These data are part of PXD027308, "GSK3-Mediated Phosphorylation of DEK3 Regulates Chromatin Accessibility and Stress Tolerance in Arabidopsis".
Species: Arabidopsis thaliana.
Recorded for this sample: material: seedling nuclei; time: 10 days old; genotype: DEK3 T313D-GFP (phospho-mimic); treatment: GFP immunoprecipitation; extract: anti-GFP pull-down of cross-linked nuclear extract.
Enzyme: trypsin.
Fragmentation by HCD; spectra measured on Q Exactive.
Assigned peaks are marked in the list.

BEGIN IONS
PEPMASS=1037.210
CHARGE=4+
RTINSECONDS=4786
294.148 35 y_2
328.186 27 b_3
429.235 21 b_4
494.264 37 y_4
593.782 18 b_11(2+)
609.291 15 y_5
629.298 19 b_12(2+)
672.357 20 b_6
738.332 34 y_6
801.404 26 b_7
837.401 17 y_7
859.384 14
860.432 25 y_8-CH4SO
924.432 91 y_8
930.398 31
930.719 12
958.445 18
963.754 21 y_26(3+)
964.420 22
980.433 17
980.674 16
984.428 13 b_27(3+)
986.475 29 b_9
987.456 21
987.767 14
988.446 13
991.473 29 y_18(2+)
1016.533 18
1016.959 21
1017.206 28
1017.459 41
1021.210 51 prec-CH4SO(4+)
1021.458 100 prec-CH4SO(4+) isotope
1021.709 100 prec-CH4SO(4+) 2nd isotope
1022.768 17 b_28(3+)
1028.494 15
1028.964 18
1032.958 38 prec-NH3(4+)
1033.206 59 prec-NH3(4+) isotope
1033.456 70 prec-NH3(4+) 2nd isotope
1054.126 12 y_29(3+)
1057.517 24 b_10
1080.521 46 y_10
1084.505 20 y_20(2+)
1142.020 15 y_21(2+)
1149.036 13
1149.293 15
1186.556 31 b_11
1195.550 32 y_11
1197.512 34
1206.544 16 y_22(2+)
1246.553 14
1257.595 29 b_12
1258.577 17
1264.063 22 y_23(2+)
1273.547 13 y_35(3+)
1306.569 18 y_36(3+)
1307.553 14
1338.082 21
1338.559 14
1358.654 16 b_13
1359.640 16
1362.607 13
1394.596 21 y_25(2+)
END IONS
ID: VEVTKDEGQAEATNM[Oxidation]DEDADGKKEQTDDGVSVEDTVM[Oxidation]K (99%)
Mods: oxidation on M15 and oxidation on M37
Matched intensity: 72%
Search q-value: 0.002
Residues whose order the peaks leave open: V1-E2, K5-D6, G8-Q9, N14-M15, A19-D20, G21-D27, G29-V30, T35-V36, M37-K38